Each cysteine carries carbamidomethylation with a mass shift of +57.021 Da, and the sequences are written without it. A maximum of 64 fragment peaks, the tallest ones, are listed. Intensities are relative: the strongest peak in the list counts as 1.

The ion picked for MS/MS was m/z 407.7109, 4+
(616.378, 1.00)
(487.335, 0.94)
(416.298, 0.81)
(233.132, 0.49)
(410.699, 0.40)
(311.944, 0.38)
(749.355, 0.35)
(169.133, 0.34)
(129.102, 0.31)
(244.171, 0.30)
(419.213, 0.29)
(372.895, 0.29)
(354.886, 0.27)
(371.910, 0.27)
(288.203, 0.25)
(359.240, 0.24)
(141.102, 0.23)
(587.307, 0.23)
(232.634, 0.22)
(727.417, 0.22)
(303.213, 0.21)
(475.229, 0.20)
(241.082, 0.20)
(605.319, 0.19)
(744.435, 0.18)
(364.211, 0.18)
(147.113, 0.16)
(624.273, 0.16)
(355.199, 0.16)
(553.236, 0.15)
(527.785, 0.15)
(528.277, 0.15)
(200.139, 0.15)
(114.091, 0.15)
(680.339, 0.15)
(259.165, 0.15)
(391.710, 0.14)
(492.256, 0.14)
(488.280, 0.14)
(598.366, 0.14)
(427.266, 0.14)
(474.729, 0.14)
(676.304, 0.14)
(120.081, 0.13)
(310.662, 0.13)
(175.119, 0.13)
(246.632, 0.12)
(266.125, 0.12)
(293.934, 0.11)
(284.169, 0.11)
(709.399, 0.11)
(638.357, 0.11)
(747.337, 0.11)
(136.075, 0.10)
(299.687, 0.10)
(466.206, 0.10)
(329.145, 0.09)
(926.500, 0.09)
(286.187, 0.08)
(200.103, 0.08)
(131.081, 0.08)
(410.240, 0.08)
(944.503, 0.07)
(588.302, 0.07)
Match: M(+15.99)ISAHQEAQEALRK
ID confidence: 99%
Alternative assignments: none close
Modified residues: oxidation on M1
Explained intensity: 50%
Backbone bonds with an ion: 7 of 13
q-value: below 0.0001
From protein: Uncharacterized protein (SMACR_03465, A0A8S8ZXP4)
Precursor neutral mass: 1626.814 Da
What each peak is:
(616.378, 1.00) y_5
(487.335, 0.94) y_4
(416.298, 0.81) y_3
(233.132, 0.49) a_2
(410.699, 0.40) unassigned
(311.944, 0.38) unassigned
(749.355, 0.35) b_7-CH4SO
(169.133, 0.34) unassigned
(129.102, 0.31) y_1-H2O
(244.171, 0.30) y_4++
(419.213, 0.29) unassigned
(372.895, 0.29) unassigned
(354.886, 0.27) unassigned
(371.910, 0.27) unassigned
(288.203, 0.25) unassigned
(359.240, 0.24) unassigned
(141.102, 0.23) unassigned
(587.307, 0.23) unassigned
(232.634, 0.22) unassigned
(727.417, 0.22) unassigned
(303.213, 0.21) y_2
(475.229, 0.20) unassigned
(241.082, 0.20) unassigned
(605.319, 0.19) y_10++
(744.435, 0.18) y_6
(364.211, 0.18) y_6-NH3++
(147.113, 0.16) y_1
(624.273, 0.16) unassigned
(355.199, 0.16) b_4-CH4SO
(553.236, 0.15) unassigned
(527.785, 0.15) y_9-H2O++
(528.277, 0.15) y_9-NH3++
(200.139, 0.15) y_3-NH3++
(114.091, 0.15) unassigned
(680.339, 0.15) unassigned
(259.165, 0.15) unassigned
(391.710, 0.14) p-CH4SO++++
(492.256, 0.14) b_5-CH4SO
(488.280, 0.14) unassigned
(598.366, 0.14) y_5-H2O
(427.266, 0.14) unassigned
(474.729, 0.14) unassigned
(676.304, 0.14) unassigned
(120.081, 0.13) unassigned
(310.662, 0.13) unassigned
(175.119, 0.13) unassigned
(246.632, 0.12) unassigned
(266.125, 0.12) int HQ
(293.934, 0.11) unassigned
(284.169, 0.11) unassigned
(709.399, 0.11) unassigned
(638.357, 0.11) unassigned
(747.337, 0.11) unassigned
(136.075, 0.10) unassigned
(299.687, 0.10) y_5-H2O++
(466.206, 0.10) int AHQE
(329.145, 0.09) int QEA
(926.500, 0.09) y_8-H2O
(286.187, 0.08) y_2-NH3
(200.103, 0.08) int AQ
(131.081, 0.08) unassigned
(410.240, 0.08) unassigned
(944.503, 0.07) unassigned
(588.302, 0.07) unassigned

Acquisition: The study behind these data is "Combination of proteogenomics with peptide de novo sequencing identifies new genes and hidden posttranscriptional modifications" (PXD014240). Source organism: Sordaria macrospora. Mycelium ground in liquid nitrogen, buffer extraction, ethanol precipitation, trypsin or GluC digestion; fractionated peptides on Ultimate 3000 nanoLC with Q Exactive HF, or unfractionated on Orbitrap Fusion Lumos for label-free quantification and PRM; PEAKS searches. The sample: strain: R19027 (wild type); genotype: wild type; genome: PRJNA391581; material: mycelium; time: 7 days; medium: BMM liquid medium; method: trypsin digestion, pH 8. Digested with trypsin.